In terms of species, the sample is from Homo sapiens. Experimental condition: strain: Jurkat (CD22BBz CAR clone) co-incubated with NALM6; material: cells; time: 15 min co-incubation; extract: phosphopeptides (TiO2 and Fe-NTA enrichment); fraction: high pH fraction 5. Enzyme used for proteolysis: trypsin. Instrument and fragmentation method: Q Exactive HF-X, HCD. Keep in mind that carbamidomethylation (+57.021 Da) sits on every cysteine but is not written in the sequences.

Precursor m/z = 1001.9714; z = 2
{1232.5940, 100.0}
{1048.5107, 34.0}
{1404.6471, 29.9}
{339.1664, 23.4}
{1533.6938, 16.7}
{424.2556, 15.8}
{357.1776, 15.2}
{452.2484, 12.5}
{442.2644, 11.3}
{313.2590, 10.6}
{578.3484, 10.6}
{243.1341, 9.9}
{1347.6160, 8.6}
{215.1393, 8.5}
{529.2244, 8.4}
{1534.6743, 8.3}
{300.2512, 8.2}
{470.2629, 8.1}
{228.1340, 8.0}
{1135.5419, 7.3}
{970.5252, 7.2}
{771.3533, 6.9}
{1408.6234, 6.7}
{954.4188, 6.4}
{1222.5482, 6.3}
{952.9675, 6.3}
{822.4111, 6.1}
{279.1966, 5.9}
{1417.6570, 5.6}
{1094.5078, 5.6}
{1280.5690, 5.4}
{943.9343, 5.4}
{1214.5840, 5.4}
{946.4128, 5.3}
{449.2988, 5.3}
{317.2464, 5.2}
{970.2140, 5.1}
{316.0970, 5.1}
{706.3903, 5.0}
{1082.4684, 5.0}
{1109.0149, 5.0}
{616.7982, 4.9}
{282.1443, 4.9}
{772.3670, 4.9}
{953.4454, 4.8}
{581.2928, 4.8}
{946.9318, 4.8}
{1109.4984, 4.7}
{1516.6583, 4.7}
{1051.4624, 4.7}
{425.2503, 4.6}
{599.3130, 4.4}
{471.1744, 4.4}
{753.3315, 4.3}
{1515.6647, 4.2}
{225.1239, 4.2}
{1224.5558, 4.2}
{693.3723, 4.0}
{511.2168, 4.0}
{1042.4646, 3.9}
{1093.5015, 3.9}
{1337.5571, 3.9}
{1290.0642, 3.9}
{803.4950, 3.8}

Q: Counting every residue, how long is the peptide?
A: It has 19 residues.

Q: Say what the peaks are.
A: y2 (279.20); y4 (449.30); y5 (578.35); y6 (693.37); y7 (822.41); y9 (1048.51); y10 (1135.54); y11 (1232.59); y11^2+ (616.80); y12 (1347.62); y13 (1404.65); y14 (1533.69); b2 (243.13); b4 (357.18); b5 (470.26); b6 (599.31); b8 (771.35); y11-H2O (1214.58); y14-H2O (1515.66); y14-NH3 (1516.66); b2-H2O (225.12); b3-H2O (282.14); b4-H2O (339.17); b5-H2O (452.25); b6-H2O (581.29); b8-H2O (753.33); a2 (215.14); a5 (442.26); int(LGG) (228.13); int(PEED) (471.17)

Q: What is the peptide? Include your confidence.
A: ELGGLEGDPSPEEDEGIQK[+4.0251] - almost certain